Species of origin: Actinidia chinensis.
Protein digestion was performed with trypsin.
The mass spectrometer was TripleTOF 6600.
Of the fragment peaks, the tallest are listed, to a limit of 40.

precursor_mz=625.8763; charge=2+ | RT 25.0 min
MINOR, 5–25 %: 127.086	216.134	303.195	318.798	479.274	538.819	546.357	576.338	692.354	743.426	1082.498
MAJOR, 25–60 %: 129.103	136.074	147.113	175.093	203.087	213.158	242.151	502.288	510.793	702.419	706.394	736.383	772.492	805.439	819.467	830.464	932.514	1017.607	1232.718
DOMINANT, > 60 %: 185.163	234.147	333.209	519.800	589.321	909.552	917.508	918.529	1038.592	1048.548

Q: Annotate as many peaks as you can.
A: 129.103 y1-H2O, 147.113 y1, 185.163 a2, 213.158 b2, 216.134 y2-H2O, 234.147 y2, 333.209 y3, 510.793 y9-H2O++, 519.800 y9++, 576.338 y10++, 706.394 b6, 772.492 y7, 819.467 b7, 909.552 y8, 918.529 b8, 1017.607 b9, 1038.592 y9

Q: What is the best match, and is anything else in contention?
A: VIEHNILVVSK (secure)

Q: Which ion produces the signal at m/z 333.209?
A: What appears at m/z 333.209 is y3, namely the last 3 residues (VSK), charge 1+.

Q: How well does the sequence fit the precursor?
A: The theoretical m/z is 625.8770, which gives an error of -1.1 ppm.